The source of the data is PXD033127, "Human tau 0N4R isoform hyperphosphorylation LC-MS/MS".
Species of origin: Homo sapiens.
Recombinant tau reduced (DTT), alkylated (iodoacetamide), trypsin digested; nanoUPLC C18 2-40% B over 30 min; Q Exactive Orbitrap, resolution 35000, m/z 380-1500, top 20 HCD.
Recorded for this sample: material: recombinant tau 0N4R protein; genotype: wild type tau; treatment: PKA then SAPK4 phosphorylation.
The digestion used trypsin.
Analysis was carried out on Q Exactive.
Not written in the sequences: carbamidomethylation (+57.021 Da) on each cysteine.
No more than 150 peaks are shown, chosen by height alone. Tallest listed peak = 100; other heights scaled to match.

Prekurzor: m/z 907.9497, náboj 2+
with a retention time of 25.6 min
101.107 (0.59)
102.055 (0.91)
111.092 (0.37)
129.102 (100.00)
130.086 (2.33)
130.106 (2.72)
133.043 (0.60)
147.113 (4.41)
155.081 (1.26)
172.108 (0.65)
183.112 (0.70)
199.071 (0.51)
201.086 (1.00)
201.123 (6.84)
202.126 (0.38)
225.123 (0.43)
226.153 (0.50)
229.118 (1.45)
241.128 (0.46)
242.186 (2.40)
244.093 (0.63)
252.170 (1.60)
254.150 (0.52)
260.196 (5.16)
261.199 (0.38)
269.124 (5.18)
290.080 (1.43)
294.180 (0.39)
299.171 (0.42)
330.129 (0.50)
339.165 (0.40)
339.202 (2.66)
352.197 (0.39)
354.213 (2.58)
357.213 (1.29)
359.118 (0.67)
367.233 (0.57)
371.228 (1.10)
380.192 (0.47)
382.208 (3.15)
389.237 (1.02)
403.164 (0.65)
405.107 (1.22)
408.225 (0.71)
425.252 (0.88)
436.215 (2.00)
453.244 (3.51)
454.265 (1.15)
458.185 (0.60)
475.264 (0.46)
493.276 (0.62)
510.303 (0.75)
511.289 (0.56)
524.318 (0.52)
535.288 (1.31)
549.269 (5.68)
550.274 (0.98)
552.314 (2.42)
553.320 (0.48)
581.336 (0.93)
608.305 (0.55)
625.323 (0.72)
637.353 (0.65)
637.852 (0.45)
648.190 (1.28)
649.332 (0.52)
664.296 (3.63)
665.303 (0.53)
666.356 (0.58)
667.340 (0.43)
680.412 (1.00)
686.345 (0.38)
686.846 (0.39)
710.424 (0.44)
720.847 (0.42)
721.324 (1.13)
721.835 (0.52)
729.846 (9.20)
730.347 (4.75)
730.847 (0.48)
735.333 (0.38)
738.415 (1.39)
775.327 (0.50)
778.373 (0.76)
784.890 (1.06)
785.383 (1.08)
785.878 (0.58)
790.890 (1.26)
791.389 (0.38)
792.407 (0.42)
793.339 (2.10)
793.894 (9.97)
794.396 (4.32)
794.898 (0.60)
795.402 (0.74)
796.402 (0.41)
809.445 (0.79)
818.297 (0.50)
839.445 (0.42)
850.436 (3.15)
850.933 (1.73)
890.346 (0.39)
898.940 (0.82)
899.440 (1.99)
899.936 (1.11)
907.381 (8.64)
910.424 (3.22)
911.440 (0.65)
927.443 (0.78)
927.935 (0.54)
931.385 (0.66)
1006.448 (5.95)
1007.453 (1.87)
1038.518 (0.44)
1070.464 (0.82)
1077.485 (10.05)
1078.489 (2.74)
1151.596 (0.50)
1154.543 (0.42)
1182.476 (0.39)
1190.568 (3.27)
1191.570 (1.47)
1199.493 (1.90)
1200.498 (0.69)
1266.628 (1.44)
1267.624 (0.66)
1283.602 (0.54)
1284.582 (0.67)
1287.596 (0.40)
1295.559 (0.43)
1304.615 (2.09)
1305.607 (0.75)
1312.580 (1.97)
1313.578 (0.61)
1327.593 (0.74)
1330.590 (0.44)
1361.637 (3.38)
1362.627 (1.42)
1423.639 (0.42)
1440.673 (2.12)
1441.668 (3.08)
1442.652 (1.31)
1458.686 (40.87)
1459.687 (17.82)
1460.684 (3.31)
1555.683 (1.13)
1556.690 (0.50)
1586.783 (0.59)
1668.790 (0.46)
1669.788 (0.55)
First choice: DLKPGNLAVNEDCELK (0.99)
Modifications: only the fixed ones | Formula: C76H127N21O28S | Calculated mass: 1813.8880 Da | Mass error: -1.7 ppm | Matched intensity: 84% | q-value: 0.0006 | Precursor neutral mass: 1813.885 Da
Assignments:
147.11  y1
260.20  y2
389.24  y3
549.27  y4
664.30  y5
793.34  y6
1006.45  y8
1077.49  y9
1190.57  y10
1304.62  y11
1361.64  y12
1458.69  y13
729.85  y13++
1586.78  y14
793.89  y14++
850.44  y15++
229.12  b2
357.21  b3
454.27  b4
511.29  b5
625.32  b6
738.42  b7
809.45  b8
1151.60  b11
1266.63  b12
1668.79  b15
129.10  y1-H2O
130.09  y1-NH3
242.19  y2-H2O
371.23  y3-H2O
775.33  y6-H2O
890.35  y7-NH3
1287.60  y11-NH3
1440.67  y13-H2O
1441.67  y13-NH3
720.85  y13-H2O++
784.89  y14-H2O++
339.20  b3-H2O
493.28  b5-H2O
608.31  b6-NH3
201.12  a2
898.94  parent-H2O++
899.44  parent-NH3++
155.08  PG internal
226.15  KP internal
244.09  NE internal
269.12  PGN internal
290.08  CE internal
299.17  NLA internal
359.12  NED internal
382.21  PGNL internal
403.16  CEL internal
405.11  EDC internal
453.24  PGNLA internal
458.19  VNED internal
552.31  PGNLAV internal
101.11  immonium K
102.06  immonium E
133.04  immonium C(cam)
130.11  y1-H2O iso1
202.13  a2 iso1
261.20  y2 iso1
550.27  y4 iso1
553.32  PGNLAV internal iso1
665.30  y5 iso1
730.35  y13++ iso1
730.85  y13++ iso2
794.40  y14++ iso1
794.90  y14++ iso2
795.40  y14++ iso3
850.93  y15++ iso1
899.94  parent-NH3++ iso1
1007.45  y8 iso1
1078.49  y9 iso1
1191.57  y10 iso1
1267.62  b12 iso1
1305.61  y11 iso1
1459.69  y13 iso1
1460.68  y13 iso2
1669.79  b15 iso1